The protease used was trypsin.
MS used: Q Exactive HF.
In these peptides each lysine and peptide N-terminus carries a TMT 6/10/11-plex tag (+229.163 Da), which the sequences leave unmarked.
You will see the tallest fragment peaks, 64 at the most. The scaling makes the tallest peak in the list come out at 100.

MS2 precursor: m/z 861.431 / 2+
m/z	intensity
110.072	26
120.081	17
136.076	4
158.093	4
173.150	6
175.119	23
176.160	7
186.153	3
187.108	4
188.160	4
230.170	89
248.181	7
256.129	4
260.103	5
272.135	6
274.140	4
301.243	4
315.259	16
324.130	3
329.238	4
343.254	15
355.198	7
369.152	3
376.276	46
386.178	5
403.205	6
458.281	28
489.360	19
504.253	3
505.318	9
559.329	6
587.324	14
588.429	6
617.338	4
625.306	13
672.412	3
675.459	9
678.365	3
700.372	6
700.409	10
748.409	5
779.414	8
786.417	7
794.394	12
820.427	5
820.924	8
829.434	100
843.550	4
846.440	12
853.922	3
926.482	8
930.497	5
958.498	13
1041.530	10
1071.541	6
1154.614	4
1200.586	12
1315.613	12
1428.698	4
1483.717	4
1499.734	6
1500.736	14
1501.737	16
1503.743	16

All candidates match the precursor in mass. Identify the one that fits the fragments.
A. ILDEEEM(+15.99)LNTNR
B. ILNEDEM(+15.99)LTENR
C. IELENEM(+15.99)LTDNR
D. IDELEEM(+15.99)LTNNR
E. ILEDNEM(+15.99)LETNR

IDELEEM(+15.99)LTNNR, choice D.

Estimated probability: 0.99
Fragment assignments: 829.434 (parent-64^2+), 230.170 (intact tag), 458.281 (b_2), 175.119 (y_1), 315.259 (a_1), 343.254 (b_1), 587.324 (b_3), 958.498 (b_6), 1200.586 (y_10-64), 1315.613 (y_11-64), 700.409 (b_4), 1041.530 (b_7-64), 1071.541 (y_9-64), 403.205 (y_3), 272.135 (y_2-17), 559.329 (a_3), 700.372 (y_6-64), 930.497 (a_6), 386.178 (y_3-17), 617.338 (y_5), 158.093 (y_1-17), 1154.614 (b_8-64), 504.253 (y_4), 672.412 (a_4)